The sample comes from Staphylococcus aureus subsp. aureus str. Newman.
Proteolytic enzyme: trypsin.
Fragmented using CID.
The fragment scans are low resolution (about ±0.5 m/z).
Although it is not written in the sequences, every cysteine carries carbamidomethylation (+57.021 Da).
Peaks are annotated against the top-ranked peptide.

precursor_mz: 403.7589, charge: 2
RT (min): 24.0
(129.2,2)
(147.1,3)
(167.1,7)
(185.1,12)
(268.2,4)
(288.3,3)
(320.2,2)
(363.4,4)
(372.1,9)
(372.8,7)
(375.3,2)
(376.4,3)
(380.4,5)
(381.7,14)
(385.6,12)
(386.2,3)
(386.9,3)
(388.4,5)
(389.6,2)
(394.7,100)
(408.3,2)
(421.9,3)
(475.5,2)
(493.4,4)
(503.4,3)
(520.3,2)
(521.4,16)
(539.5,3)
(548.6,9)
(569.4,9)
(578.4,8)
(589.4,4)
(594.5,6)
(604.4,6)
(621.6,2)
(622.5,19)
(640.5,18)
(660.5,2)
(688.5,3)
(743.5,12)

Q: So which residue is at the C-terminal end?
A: Arginine, symbol R.

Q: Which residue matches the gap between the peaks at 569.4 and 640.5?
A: They sit 71.1 apart, and that matches alanine (A) (residue mass 71.0).

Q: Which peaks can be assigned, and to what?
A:
* 185.1 = y1 +R(+10.01)
* 569.4 = y5
* 640.5 = y6 +A
* 408.3 = b4
* 521.4 = b5 +L
* 622.5 = b6 +T
* 167.1 = y1-18
* 268.2 = y2-18
* 503.4 = b5-18
* 604.4 = b6-18
* 493.4 = a5
* 594.5 = a6
* 394.7 = prec-18^2

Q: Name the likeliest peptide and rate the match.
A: R(+10.01)AGLLTR(+10.01)
Confidence: 99%

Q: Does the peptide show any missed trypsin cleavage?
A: Missed cleavages: none.